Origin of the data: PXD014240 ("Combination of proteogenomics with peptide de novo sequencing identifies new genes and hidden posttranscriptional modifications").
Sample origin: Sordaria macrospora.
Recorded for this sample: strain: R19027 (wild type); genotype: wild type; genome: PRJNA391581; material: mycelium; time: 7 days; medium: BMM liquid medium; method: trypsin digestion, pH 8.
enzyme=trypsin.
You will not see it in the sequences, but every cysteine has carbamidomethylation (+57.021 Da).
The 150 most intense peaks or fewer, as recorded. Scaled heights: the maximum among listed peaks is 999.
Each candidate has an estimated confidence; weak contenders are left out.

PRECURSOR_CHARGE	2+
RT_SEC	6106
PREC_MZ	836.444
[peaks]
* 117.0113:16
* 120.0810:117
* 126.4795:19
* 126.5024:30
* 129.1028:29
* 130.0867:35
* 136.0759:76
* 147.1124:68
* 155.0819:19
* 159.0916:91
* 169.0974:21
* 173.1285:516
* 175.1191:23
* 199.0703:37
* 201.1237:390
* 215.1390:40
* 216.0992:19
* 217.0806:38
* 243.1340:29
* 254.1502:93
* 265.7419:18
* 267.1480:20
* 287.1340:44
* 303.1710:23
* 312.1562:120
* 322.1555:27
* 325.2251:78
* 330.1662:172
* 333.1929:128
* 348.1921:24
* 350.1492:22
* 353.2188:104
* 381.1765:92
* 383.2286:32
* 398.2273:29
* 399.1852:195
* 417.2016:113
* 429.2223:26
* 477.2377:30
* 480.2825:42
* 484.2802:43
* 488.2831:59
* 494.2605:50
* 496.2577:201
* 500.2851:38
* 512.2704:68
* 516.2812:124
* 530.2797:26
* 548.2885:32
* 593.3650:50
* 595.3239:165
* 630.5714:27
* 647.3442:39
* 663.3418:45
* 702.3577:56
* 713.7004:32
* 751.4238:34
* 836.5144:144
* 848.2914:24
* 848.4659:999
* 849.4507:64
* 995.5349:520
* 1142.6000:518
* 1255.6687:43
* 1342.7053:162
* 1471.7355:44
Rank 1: SLESLFFPGVVYWK - 99%
Modifications: none
Monoisotopic mass: 1670.8708 Da
Organism: Sordaria macrospora
Observed mass: 1670.873 Da
Peak identities: y1 (147.1124) | y2 (333.1929) | y3 (496.2577) | y4 (595.3239) | y6 (751.4238) | y7 (848.4659) | y8 (995.5349) | y9 (1142.6000) | y10 (1255.6687) | y11 (1342.7053) | y12 (1471.7355) | b2 (201.1237) | b3 (330.1662) | b4 (417.2016) | b5 (530.2797) | y1-H2O (129.1028) | y1-NH3 (130.0867) | y11-NH3++ (663.3418) | b3-H2O (312.1562) | b4-H2O (399.1852) | b5-H2O (512.2704) | a2 (173.1285) | internal-PG (155.0819) | internal-ES-H2O (199.0703) | internal-LE-CO (215.1390) | internal-ES (217.0806) | internal-LE (243.1340) | internal-PGV (254.1502) | internal-YW-CO (322.1555) | internal-SLF (348.1921) | internal-YW (350.1492) | internal-PGVV (353.2188) | internal-ESLF (477.2377) | internal-PGVVY (516.2812) | internal-VVYW (548.2885) | internal-PGVVYW (702.3577) | imm(F) (120.0810) | imm(Y) (136.0759) | imm(W) (159.0916)